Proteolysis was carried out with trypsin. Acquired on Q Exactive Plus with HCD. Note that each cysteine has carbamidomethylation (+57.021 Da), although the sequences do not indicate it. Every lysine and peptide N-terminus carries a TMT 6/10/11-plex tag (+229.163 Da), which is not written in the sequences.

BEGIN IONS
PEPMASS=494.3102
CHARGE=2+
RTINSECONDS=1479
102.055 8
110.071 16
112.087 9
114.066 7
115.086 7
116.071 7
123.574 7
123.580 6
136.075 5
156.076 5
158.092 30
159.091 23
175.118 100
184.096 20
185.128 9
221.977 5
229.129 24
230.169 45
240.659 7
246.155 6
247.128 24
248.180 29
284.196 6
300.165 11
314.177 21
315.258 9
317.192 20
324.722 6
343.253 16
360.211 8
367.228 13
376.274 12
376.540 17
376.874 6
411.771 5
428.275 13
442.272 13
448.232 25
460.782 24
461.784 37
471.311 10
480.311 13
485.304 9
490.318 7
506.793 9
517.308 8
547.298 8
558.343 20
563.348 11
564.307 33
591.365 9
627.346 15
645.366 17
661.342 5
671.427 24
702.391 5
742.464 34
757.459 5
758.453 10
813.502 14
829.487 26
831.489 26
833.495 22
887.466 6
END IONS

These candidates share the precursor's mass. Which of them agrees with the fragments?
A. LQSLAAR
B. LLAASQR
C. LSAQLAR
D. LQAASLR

A, peptide LQSLAAR.

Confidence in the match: high
What each peak is: imm. R-NH3 at 112.09; y1-NH3 at 158.09; y1 at 175.12; y2-NH3 at 229.13; cleaved tag at 230.17; y2 at 246.16; y3-NH3 at 300.17; a1 at 315.26; y3 at 317.19; b1 at 343.25; b2 at 471.31; parent-H2O++ at 485.30; y5 at 517.31; b3 at 558.34; y6 at 645.37; b4 at 671.43; b5 at 742.46; b6 at 813.50